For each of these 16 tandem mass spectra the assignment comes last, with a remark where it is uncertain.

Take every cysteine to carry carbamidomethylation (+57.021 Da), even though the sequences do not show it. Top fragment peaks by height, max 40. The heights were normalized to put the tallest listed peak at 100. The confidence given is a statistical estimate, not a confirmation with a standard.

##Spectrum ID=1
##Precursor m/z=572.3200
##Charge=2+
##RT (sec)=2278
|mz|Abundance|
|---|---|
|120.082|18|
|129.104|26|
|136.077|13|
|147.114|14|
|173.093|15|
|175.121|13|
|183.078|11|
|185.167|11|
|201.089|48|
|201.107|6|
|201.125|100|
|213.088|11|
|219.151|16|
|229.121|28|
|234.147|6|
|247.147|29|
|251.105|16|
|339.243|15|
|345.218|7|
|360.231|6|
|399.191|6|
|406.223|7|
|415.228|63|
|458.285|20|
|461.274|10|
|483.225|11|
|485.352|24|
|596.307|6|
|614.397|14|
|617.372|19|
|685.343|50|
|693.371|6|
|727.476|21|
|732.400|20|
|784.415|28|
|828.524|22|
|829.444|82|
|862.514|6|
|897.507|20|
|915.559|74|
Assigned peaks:
229.121: b2
897.507: y8-H2O
399.191: b4-H2O
201.125: a2
Top hit: DLSTIEPLKQ
Certainty: 0.45
Also possible: VFIVGGANPNR, probability 0.30

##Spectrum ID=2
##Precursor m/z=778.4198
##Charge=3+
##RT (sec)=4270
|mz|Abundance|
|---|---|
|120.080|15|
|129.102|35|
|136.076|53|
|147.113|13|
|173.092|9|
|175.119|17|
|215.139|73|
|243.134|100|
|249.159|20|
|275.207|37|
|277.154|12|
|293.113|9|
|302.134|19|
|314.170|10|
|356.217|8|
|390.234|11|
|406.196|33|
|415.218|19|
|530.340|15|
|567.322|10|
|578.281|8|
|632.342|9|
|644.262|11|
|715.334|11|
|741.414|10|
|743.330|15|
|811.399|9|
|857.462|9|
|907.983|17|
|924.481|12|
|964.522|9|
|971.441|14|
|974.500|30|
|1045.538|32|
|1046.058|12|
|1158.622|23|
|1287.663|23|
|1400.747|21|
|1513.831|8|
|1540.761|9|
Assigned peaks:
147.113: y1
275.207: y2
390.234: y3
974.500: y9
1045.538: y10
1158.622: y11
1287.663: y12
1400.747: y13
1513.831: y14
857.462: y16++
907.983: y17++
964.522: y18++
1046.058: y19++
243.134: b2
406.196: b3
129.102: y1-H2O
215.139: a2
173.092: int. TA
249.159: int. YL-CO
277.154: int. YL
293.113: int. EY
302.134: int. TAE
314.170: int. AEI
356.217: int. EIL
415.218: int. LTAE
136.076: imm Y
Top hit: LEYLTAEILELAGNAARDN(+0.98)KK
Certainty: 0.98
Elemental formula: C102H169N27O35
Error: +4.3 ppm
Bonds covered: 13 of 20
Order not shown by the fragments: L1-E2, A6-E7, G13-D18

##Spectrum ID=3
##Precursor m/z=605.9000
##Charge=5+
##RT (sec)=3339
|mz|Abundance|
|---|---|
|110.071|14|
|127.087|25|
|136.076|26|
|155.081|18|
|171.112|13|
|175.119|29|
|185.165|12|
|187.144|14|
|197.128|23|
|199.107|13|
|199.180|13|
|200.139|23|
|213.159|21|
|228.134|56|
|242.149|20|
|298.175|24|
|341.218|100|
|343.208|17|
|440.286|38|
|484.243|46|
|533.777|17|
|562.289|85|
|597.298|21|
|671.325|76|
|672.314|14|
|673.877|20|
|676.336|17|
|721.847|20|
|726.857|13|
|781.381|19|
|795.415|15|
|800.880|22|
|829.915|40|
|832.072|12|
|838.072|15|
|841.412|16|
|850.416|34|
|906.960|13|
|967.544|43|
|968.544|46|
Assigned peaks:
850.416: y7
671.325: y12++
721.847: y13++
800.880: y15++
906.960: y17++
838.072: y23+++
155.081: y2-H2O
841.412: y16-H2O++
197.128: b2-H2O
298.175: b3-H2O
187.144: a2
110.071: imm H
136.076: imm Y
Top hit: LTTPTYGDLNHLVSATM(+15.99)SGVTTCLRFPG
Certainty: 0.60

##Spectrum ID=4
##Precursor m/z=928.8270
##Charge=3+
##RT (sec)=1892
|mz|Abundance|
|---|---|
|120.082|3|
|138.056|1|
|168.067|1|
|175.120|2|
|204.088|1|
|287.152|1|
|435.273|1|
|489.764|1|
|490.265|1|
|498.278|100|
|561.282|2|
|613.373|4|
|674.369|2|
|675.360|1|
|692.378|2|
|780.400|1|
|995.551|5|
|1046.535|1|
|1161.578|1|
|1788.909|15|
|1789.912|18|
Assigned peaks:
613.373: y6
1046.535: y11
1161.578: y12
780.400: y16++
1788.909: y19
1789.912: y19 iso1
Top hit: (+42.01)-LNTLRVTRSAAPSTLDSSSTAPAQLGK
Certainty: 0.60

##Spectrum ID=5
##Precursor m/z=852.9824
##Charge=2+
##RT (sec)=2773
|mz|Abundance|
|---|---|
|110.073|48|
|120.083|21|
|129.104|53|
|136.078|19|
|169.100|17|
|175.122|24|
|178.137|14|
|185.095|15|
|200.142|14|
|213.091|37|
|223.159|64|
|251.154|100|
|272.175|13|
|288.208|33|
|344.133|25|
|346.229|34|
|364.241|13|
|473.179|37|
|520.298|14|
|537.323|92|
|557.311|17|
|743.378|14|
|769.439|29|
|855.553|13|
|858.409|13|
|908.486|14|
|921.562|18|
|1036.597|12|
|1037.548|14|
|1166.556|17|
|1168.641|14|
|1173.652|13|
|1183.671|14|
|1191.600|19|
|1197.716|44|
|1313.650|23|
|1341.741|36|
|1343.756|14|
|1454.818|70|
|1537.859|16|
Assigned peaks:
175.122: y1
272.175: y2
537.323: y5
921.562: y9
1036.597: y10
1183.671: y11
1341.741: y13
1454.818: y14
251.154: b2
364.241: b3
1168.641: b11
520.298: y5-NH3
346.229: b3-H2O
1037.548: b10-H2O
223.159: a2
169.100: int. PA
110.073: imm H
120.083: imm F
Top hit: HLLGTFDLTGIPPAPR
Certainty: 0.90
Elemental formula: C79H125N21O21
Error: +8.4 ppm
Bonds covered: 8 of 15
Protein: Endoplasmic reticulum chaperone BiP (HSPA5, P11021)
Order not shown by the fragments: H1-L2, G4-T5, L8-I11, P12-A14

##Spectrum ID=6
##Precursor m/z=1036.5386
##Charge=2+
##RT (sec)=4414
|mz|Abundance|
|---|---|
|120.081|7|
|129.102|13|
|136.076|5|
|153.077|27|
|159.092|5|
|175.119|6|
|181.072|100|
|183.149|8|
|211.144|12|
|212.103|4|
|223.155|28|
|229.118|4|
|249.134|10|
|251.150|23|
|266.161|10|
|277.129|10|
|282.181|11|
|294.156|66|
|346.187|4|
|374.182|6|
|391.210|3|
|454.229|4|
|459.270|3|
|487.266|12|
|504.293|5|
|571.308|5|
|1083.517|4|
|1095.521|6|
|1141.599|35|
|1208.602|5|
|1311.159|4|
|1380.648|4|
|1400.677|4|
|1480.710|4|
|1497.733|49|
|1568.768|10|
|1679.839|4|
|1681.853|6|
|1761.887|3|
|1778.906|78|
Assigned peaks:
571.308: y5
1141.599: y9
1400.677: y12
1497.733: y13
1568.768: y14
1681.853: y15
1778.906: y16
181.072: b1
294.156: b2
391.210: b3
504.293: b4
229.118: y2-H2O
1480.710: y13-NH3
1761.887: y16-NH3
153.077: a1
266.161: a2
183.149: int. IP-CO
211.144: int. IP
212.103: int. PN
282.181: int. PLA
454.229: int. PNIE
159.092: imm W
Top hit: (+43.01)-HIPLAPGSDWRDLPNIEV
Certainty: 0.90
Elemental formula: C93H142N26O28
Error: +6.7 ppm
Bonds covered: 8 of 17
Protein: DNA (cytosine-5)-methyltransferase 1 (DNMT1, P26358)
Order not shown by the fragments: G7-D9, W10-L13, P14-V18

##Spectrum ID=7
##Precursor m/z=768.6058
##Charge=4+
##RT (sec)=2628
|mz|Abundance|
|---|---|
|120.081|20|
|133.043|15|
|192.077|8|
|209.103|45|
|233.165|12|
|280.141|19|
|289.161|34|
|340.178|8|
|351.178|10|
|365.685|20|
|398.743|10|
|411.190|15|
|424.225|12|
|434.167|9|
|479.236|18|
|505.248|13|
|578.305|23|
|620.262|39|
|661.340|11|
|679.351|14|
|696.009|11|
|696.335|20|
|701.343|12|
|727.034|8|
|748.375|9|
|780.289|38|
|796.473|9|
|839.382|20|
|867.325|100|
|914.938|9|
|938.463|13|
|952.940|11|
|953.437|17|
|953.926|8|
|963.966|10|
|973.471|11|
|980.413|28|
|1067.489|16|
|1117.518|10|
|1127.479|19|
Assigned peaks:
952.940: y16++
1067.489: y19++
209.103: b2
280.141: b3
351.178: b4
479.236: b5
578.305: b6
679.351: b7
340.178: b7++
839.382: b8
505.248: b10++
701.343: b14++
661.340: b7-H2O
411.190: b8-H2O++
120.081: imm F
133.043: imm C(cam)
953.437: y16++ iso1
Top hit: AHAAQVTCVAASPHKDSVFLSCSEDN(+0.98)RI
Certainty: 0.50
Also possible: AHAAQVTCVAASPHKDSVFLSCSEDNRI picked at isotope +1, probability 0.40
Protein: Methylosome protein WDR77 (WDR77, Q9BQA1)

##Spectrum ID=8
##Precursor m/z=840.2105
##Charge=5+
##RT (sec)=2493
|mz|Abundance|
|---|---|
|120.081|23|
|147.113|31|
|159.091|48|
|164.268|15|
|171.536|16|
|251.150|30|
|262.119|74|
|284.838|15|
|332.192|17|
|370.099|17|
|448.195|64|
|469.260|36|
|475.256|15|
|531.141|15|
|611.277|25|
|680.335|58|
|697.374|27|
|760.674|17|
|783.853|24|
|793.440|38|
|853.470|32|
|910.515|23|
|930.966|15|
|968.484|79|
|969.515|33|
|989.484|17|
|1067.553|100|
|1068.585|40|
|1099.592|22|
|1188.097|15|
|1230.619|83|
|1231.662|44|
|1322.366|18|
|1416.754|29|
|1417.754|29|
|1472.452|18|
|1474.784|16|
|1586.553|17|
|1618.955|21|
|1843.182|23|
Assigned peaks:
147.113: y1
332.192: y3
469.260: y4
697.374: y6
853.470: y8
968.484: y9
1067.553: y10
1230.619: y11
680.335: y6-NH3
120.081: imm F
159.091: imm W
Top hit: (+43.01)-ISRTPEVTCVVVDVSHEDPEVQFNWYVDGVEVHNAK
Certainty: 0.60

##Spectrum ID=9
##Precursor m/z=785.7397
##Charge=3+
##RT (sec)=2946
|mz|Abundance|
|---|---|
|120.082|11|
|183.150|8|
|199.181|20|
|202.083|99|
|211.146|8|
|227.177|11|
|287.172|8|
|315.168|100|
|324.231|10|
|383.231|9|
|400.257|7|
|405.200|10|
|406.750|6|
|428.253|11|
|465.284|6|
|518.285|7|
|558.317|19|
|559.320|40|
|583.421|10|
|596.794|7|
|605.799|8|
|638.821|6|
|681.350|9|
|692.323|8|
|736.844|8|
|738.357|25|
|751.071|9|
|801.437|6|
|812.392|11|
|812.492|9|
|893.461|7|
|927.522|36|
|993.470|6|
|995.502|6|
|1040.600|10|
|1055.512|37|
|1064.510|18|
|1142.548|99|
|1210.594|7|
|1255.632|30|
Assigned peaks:
405.200: y3
518.285: y4
681.350: y5
812.392: y6
1055.512: y9
1142.548: y10
1255.632: y11
893.461: y16++
287.172: int. ASK
Top hit: SGLLQASKSN(+0.98)LISGSVMYIEEK
Certainty: 0.70
Also possible: SGLLQ(+0.98)ASKSNLISGSVMYIEEK, probability 0.15; SGLLQASKSNLISGSVMYIEEK picked at isotope +1, probability 0.05
Protein: Prenylcysteine oxidase 1 (PCYOX1, Q9UHG3)

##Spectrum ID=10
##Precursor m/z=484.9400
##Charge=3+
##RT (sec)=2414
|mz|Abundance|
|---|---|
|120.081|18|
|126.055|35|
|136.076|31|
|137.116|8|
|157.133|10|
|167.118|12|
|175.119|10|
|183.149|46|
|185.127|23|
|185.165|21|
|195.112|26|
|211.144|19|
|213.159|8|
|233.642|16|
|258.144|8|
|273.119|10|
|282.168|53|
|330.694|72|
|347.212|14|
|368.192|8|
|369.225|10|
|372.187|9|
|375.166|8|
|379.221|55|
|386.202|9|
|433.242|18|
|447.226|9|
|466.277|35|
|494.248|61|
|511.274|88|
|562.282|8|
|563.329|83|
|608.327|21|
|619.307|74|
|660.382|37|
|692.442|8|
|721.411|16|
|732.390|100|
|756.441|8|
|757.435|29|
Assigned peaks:
175.119: y1
369.225: y3
466.277: y4
233.642: y4++
563.329: y5
282.168: y5++
660.382: y6
330.694: y6++
757.435: y7
379.221: y7++
Top hit: (+42.01)-PAPPPPPPPPPPPR
Certainty: 0.90
Elemental formula: C71H105N17O16
Error: +3.9 ppm
Bonds covered: 6 of 13
Order not shown by the fragments: P1-P7

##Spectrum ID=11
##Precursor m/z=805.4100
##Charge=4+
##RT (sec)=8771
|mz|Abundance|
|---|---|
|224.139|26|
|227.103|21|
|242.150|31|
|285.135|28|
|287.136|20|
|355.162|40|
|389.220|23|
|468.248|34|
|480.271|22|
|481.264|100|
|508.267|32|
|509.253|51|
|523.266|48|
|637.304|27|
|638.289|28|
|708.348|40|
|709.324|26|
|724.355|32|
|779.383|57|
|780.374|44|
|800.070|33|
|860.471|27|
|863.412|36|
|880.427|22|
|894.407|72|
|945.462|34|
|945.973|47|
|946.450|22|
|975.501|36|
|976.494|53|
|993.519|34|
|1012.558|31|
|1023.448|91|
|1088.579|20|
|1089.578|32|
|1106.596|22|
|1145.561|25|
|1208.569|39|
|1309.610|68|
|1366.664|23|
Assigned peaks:
523.266: y4
637.304: y5
708.348: y6
779.383: y7
894.407: y8
1023.448: y9
1208.569: y11
1309.610: y12
945.462: y17++
468.248: b5-NH3
355.162: int. PEQ
389.220: int. QLF
Top hit: VRAGTYRQLFHPEQLITGKEDAANNYAR
Certainty: 0.90
Elemental formula: C141H220N44O43
Error: -8.4 ppm
Bonds covered: 9 of 27
Protein: Tubulin alpha-8 chain (TUBA8, Q9NY65)
Order not shown by the fragments: V1-H11, P12-I16, G18-K19, N25-R28

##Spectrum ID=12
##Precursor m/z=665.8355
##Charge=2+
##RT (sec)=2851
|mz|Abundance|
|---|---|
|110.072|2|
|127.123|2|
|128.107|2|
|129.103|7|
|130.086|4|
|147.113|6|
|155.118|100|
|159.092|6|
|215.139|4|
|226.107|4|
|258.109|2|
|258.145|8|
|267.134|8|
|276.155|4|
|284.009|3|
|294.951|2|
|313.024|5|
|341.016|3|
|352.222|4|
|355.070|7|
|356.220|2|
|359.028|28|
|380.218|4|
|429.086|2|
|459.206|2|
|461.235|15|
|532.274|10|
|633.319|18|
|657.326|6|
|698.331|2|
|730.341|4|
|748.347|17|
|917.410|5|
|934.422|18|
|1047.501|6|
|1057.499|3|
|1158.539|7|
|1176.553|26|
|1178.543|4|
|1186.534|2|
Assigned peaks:
147.113: y1
276.155: y2
461.235: y4
532.274: y5
633.319: y6
748.347: y7
934.422: y8
1047.501: y9
129.103: y1-H2O
130.086: y1-NH3
258.145: y2-H2O
730.341: y7-H2O
917.410: y8-NH3
459.206: y8-NH3++
1158.539: y10-NH3
267.134: b2-NH3
380.218: b3-NH3
128.107: a1
657.326: p-NH3++
258.109: int. QE
159.092: imm W
Top hit: (+42.01)-LQIWDTAGQEK
Certainty: 0.99
Elemental formula: C59H91N15O20
Error: -0.0 ppm
Bonds covered: 8 of 10
Protein: Ras-related protein Rab-36 (RAB36, O95755)
Order not shown by the fragments: L1-Q2, G8-Q9

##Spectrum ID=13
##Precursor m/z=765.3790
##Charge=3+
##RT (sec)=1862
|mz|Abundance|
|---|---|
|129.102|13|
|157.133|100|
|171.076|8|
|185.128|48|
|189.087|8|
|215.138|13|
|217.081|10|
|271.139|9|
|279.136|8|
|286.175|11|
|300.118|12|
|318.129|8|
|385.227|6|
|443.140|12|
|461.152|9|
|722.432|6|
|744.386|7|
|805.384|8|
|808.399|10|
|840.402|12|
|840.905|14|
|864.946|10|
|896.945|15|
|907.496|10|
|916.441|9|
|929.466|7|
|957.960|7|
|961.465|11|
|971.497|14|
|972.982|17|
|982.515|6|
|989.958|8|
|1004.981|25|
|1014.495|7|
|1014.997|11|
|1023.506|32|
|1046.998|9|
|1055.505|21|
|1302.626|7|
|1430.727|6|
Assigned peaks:
279.136: y2
1023.506: y9
840.402: y15++
896.945: y16++
961.465: y17++
1004.981: y18++
1055.505: y19++
185.128: b2
286.175: b3
215.138: y2-CH4SO
744.386: y7-CH4SO
1430.727: y13-CH4SO
808.399: y15-CH4SO++
864.946: y16-CH4SO++
929.466: y17-CH4SO++
972.982: y18-CH4SO++
1046.998: y19-NH3++
157.133: a2
171.076: int. TS-H2O
189.087: int. TS
217.081: int. SE
300.118: int. TSE-H2O
318.129: int. TSE
840.905: y15++ iso1
Top hit: ALTSELANARDESKKTANDM(+15.99)I
Certainty: 0.90
Elemental formula: C93H160N28O37S
Error: -3.0 ppm
Bonds covered: 7 of 20
Protein: Moesin (MSN, P26038)
Order not shown by the fragments: A1-L2, A7-E12, S13-D19, M20-I21

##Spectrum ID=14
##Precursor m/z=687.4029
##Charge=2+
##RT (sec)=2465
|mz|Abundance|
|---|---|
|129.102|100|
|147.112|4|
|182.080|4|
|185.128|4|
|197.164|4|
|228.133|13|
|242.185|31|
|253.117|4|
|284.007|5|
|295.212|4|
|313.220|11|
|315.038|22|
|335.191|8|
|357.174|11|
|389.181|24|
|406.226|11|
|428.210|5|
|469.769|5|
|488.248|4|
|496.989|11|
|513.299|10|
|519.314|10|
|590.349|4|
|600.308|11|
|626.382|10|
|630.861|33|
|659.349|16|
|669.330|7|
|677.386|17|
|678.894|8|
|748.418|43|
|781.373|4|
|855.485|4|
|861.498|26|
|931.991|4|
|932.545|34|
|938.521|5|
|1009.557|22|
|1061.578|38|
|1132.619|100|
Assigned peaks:
147.112: y1
335.191: y3
406.226: y4
519.314: y5
590.349: y6
677.386: y7
748.418: y8
861.498: y9
932.545: y10
1061.578: y11
1132.619: y12
630.861: y13++
242.185: b2
313.220: b3
513.299: b5
626.382: b6
855.485: b9
129.102: y1-H2O
295.212: b3-H2O
678.894: p-NH3++
185.128: int. AL
Top hit: LKAEALASAIASTK
Certainty: 0.99
Elemental formula: C60H108N16O20
Error: -1.0 ppm
Bonds covered: 12 of 13
Protein: Armadillo repeat-containing protein 1 (ARMC1, Q9NVT9)
Order not shown by the fragments: S12-T13

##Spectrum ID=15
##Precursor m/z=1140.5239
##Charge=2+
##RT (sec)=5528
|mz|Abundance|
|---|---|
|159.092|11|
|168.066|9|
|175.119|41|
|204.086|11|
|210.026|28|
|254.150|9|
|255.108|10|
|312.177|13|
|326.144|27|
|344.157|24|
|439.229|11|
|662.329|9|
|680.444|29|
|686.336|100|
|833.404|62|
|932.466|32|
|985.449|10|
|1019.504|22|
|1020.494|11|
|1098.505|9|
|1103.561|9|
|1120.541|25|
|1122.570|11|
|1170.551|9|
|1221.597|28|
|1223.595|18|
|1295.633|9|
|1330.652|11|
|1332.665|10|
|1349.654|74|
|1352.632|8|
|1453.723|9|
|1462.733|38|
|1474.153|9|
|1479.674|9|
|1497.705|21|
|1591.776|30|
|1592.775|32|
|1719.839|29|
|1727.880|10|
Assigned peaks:
175.119: y1
312.177: y2
686.336: y5
833.404: y6
932.466: y7
1019.504: y8
1120.541: y9
1221.597: y10
1349.654: y12
1462.733: y13
1591.776: y14
1719.839: y16
1592.775: y14 iso1
Top hit: (+42.01)-ICNMGAEIGATTSVFPYNHR
Certainty: 0.99
Elemental formula: C98H150N28O31S2
Error: -5.7 ppm
Bonds covered: 12 of 19
Protein: Aconitate hydratase, mitochondrial (ACO2, Q99798)
Order not shown by the fragments: I1-M4, G5-A6, G9-A10, P16-N18

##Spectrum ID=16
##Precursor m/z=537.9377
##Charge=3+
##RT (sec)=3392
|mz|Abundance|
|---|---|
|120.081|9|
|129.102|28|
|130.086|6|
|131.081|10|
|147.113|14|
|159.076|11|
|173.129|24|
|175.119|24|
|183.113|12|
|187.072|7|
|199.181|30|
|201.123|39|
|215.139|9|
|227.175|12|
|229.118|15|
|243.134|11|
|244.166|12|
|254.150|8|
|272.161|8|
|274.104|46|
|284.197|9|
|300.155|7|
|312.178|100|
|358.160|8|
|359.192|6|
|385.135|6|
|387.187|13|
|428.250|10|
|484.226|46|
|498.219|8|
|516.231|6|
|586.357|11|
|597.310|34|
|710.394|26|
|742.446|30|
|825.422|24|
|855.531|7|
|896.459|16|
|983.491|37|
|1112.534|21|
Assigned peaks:
175.119: y1
312.178: y2
484.226: y4
597.310: y5
710.394: y6
825.422: y7
896.459: y8
983.491: y9
1112.534: y10
201.123: b2
272.161: b3
387.187: b4
183.113: b2-H2O
254.150: b3-H2O
173.129: a2
244.166: a3
359.192: a4
131.081: int. SA-CO
159.076: int. SA
187.072: int. AD
199.181: int. LL-CO
215.139: int. LE-CO
227.175: int. LL
229.118: int. DL
243.134: int. LE
274.104: int. SAD
284.197: int. LLG
300.155: int. ADL
358.160: int. DLE
Top hit: LSADLESADLLGDHR
Certainty: 0.99
Elemental formula: C67H110N20O26
Error: +0.8 ppm
Bonds covered: 12 of 14
Protein: Protein TMED8 (TMED8, Q6PL24)
Order not shown by the fragments: L1-S2, G12-D13

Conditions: This one is from Homo sapiens. Acquired with HCD fragmentation.